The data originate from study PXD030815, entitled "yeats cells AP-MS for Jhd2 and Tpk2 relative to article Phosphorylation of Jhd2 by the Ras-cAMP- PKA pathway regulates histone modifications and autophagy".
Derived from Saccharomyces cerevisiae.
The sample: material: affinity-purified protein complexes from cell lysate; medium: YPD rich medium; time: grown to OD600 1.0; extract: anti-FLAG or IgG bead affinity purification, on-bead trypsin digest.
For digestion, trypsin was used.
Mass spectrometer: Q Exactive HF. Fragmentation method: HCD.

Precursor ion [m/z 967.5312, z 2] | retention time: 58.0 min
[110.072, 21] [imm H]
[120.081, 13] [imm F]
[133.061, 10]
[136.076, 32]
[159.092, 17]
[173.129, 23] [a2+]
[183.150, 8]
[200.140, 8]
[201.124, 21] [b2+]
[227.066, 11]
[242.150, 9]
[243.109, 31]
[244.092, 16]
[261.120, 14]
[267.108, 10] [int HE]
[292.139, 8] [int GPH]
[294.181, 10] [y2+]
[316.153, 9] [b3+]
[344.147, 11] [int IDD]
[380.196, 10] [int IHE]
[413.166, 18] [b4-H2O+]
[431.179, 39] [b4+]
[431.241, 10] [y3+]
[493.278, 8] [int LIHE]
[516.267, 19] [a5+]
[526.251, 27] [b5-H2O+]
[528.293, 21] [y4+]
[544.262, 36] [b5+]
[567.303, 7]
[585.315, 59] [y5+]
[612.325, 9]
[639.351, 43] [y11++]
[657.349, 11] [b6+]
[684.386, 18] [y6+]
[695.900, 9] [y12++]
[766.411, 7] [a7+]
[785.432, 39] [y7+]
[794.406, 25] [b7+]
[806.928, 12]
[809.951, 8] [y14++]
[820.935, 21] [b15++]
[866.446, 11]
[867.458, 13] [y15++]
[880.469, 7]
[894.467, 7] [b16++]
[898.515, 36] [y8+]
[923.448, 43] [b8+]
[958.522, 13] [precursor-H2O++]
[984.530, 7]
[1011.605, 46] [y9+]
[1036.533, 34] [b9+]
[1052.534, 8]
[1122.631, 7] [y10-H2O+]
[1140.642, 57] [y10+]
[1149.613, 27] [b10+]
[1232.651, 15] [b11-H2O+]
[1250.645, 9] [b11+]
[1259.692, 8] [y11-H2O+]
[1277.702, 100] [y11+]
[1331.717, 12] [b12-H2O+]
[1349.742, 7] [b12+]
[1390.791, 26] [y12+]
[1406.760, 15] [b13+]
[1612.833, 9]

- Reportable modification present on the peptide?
  Modifications to report: none.

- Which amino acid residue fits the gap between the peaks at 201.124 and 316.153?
  The distance between the peaks is 115.029, which fits the residue mass of aspartate (D), 115.027.

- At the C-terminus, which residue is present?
  Lysine, symbol K.

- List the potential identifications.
    SIDDLIHEIITVGPHFK	0.90